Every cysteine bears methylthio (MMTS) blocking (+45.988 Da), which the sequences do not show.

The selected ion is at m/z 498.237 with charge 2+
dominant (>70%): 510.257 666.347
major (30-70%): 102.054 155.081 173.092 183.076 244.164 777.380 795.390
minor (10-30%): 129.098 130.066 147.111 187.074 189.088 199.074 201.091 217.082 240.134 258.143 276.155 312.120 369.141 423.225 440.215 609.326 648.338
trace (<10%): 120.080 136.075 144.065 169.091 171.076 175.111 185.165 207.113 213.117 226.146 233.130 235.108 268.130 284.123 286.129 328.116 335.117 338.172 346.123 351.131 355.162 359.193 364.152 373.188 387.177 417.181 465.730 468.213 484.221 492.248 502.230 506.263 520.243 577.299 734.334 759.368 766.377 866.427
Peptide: EAEGVSFEK (confidence 0.99)
Elemental formula: C43H66N10O17; Monoisotopic mass: 994.4607 Da; Matched intensity: 65%; Backbone bonds with an ion: 8 of 8; Specificity: one end was not made by the enzyme; Residues the ladder does not order: none
Identified fragments: 510.26 (y4); 666.35 (y6); 795.39 (y7); 173.09 (a2); 183.08 (b2-H2O); 777.38 (y7-H2O); 102.05 (a1); 369.14 (b4-H2O); 187.07 (int(EG)); 201.09 (b2); 147.11 (y1); 276.16 (y2); 423.23 (y3); 312.12 (b3-H2O); 648.34 (y6-H2O); 258.14 (y2-H2O); 609.33 (y5); 866.43 (y8); 492.25 (y4-H2O); 235.11 (int(SF)); 364.15 (int(SFE)); 120.08 (imm F); 207.11 (int(SF-CO)); 468.21 (b5-H2O)

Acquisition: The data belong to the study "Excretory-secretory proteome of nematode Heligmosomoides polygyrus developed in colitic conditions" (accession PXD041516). In terms of species, the sample is from Heligmosomoides polygyrus bakeri. The sample: material: excretory-secretory products; time: L4 stage (6 days post infection). Protease for the digest: trypsin. The instrument was LTQ Orbitrap Elite.